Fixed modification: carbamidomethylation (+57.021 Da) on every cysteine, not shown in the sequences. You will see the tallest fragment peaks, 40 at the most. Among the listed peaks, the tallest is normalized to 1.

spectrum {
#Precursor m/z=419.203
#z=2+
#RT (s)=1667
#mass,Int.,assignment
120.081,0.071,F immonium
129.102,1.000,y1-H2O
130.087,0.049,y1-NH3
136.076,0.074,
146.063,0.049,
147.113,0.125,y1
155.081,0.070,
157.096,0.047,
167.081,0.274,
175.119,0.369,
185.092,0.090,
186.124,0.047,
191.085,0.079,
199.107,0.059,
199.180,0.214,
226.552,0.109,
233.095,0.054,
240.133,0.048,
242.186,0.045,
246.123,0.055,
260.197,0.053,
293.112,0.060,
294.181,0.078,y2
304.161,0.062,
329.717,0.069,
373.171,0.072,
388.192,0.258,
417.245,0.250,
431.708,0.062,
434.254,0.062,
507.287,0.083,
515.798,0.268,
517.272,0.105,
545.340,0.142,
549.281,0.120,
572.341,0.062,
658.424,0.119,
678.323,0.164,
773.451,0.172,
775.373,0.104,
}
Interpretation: EAEVDFK
Confidence: 0.90
Theoretical neutral mass: 836.3916 Da
Intensity explained: 25%
Precursor neutral mass: 836.391 Da
Order taken from the database: E1-D5
Likely co-fragmented peptide: IIKEDLKIER, charge 3, m/z 419.59; its peaks: 175.12 = y1; 304.16 = y2; 417.25 = y3; 545.34 = y4; 658.42 = y5; 773.45 = y6

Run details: The sample was sourced from Fervidobacterium pennivorans DSM 9078. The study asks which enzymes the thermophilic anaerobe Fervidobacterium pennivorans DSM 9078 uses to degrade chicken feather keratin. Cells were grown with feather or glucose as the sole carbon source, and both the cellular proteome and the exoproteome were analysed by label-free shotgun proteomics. Conditions of this sample: strain: DSM 9078; genome: CP003260. Proteins were subjected to digestion with trypsin. Tandem mass spectra were obtained on Orbitrap Exploris 480.